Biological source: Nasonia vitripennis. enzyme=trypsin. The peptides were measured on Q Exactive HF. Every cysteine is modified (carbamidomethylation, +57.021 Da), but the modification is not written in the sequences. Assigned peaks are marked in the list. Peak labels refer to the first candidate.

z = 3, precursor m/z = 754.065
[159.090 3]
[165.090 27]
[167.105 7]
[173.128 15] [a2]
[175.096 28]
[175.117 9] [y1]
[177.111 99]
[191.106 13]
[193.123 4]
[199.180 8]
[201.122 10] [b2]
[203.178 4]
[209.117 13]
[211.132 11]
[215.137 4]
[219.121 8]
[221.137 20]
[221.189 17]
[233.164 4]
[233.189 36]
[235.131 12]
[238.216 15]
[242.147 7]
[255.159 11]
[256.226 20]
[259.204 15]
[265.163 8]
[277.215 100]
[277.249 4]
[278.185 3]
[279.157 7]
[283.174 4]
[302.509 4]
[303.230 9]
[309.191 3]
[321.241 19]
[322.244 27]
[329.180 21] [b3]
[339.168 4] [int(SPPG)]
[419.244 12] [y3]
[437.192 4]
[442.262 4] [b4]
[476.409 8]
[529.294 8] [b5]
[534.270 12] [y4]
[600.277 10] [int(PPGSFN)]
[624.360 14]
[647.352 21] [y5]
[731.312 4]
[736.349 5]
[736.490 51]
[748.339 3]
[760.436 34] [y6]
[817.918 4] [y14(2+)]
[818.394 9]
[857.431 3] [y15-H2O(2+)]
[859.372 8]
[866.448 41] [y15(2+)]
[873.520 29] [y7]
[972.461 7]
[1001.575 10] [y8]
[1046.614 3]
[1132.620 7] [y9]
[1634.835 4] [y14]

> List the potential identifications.
SLQLSPPGSFNMQIILDMLR
Confidence: 0.99
Close rivals: none

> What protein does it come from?
Uncharacterized protein (A0A7M7Q3P4), residues 955 to 974.

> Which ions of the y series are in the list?
y1, y3, y4, y5, y6, y7, y8, y9, y14 and y15.